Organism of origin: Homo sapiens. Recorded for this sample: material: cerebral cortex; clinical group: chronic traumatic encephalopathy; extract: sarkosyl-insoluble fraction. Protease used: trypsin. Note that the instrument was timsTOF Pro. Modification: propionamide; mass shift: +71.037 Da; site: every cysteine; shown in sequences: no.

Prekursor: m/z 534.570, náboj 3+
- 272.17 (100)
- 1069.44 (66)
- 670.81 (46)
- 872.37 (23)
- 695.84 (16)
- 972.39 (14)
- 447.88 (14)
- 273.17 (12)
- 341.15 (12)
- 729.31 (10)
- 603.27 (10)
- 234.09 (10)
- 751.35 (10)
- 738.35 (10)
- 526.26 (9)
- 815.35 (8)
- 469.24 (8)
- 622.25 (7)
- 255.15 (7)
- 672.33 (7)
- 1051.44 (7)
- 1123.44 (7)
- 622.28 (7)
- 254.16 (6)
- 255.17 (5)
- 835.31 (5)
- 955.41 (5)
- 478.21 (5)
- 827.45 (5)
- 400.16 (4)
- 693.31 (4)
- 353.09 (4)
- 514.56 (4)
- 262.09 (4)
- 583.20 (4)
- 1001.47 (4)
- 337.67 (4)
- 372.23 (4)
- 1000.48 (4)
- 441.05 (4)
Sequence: SCPGADKGPDTDDPR (0.99)
Calculated mass: 1600.6787 Da; Explained intensity: 51%; Backbone bonds with an ion: 7 of 14; Source protein: Protein kinase C alpha type (PRKCA, P17252); Protein positions: 85-99; Protein's organism: Homo sapiens; Measured neutral mass: 1600.688 Da; Termini: one end was not made by the enzyme
Ions assigned: 272.17 [y2] | 670.81 [y13++] | 872.37 [y8] | 341.15 [internal-PGAD] | 603.27 [y5] | 234.09 [a2] | 526.26 [internal-PGADKG] | 815.35 [y7] | 255.15 [y2-NH3] | 622.28 [y12++] | 254.16 [y2-H2O] | 400.16 [internal-CPGA] | 262.09 [b2] | 1000.48 [y9]